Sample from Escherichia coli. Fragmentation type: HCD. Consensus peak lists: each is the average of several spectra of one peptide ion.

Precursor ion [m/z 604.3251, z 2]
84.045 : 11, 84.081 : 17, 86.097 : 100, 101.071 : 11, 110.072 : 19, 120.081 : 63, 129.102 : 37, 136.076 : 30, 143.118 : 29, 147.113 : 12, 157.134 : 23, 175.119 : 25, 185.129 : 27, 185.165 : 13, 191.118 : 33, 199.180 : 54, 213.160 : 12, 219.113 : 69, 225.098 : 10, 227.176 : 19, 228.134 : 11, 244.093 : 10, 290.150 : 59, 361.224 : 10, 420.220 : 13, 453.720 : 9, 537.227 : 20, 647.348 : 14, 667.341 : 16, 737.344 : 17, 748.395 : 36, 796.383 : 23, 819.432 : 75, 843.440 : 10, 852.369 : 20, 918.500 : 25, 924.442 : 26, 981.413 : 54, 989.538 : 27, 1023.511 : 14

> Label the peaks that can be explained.
175.119 [y(1) +R], 420.220 [y(4) +STG], 647.348 [y(6) +NL], 748.395 [y(7) +T], 819.432 [y(8) +A], 918.500 [y(9) +V], 989.538 [y(10) +A], 219.113 [b(2) +FA], 290.150 [b(3) +A], 191.118 [a(2)], 228.134 [int. NL], 86.097 [immonium L/I], 120.081 [immonium F]

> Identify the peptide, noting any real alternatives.
FAAVATNLSTGR (confidence 0.99)

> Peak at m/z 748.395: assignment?
mz=748.395; ion=y(7); description=the last 7 residues (TNLSTGR), charge 1+

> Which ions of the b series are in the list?
b2 and b3.

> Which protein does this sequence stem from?
NTE family protein RssA (rssA, P0AFR0), residues 109 to 120.